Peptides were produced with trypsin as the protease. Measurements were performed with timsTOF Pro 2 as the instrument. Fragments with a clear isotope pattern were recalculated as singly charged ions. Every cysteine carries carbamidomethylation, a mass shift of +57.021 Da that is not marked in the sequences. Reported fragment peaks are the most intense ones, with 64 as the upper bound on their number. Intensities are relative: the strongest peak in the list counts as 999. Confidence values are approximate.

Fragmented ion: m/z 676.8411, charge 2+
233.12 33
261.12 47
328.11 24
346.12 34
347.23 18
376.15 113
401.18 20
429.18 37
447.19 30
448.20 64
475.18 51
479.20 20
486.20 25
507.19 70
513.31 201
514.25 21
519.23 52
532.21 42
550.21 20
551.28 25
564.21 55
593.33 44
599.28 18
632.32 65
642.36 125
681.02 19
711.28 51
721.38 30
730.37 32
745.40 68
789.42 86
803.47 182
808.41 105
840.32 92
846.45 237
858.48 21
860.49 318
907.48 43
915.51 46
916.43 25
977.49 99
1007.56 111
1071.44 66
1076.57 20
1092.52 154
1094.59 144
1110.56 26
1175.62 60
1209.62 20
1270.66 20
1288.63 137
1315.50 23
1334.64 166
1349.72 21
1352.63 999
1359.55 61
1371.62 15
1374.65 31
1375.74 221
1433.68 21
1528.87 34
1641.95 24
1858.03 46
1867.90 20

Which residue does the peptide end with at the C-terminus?
Lysine [K].

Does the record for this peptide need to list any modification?
Yes: oxidation on M8.

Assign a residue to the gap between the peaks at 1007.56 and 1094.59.
The spacing of 87.03 matches serine (S), whose residue mass is 87.03.

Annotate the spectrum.
| m/z | ion |
|---|---|
| 347.23 | y3 |
| 593.33 | y5 |
| 803.47 | y7 |
| 860.49 | y8 |
| 1007.56 | y9 |
| 1094.59 | y10 |
| 346.12 | b3 |
| 550.21 | b5 |
| 1076.57 | y10-H2O |
| 328.11 | b3-H2O |
| 475.18 | b4-H2O |
| 532.21 | b5-H2O |

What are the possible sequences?
EESFGPIM[+15.9949]VISK (near certain)

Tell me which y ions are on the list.
y3, y5, y7, y8, y9 and y10.

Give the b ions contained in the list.
b3 and b5.

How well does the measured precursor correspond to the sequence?
The calculated m/z is 676.8420, so the error is -1.3 ppm.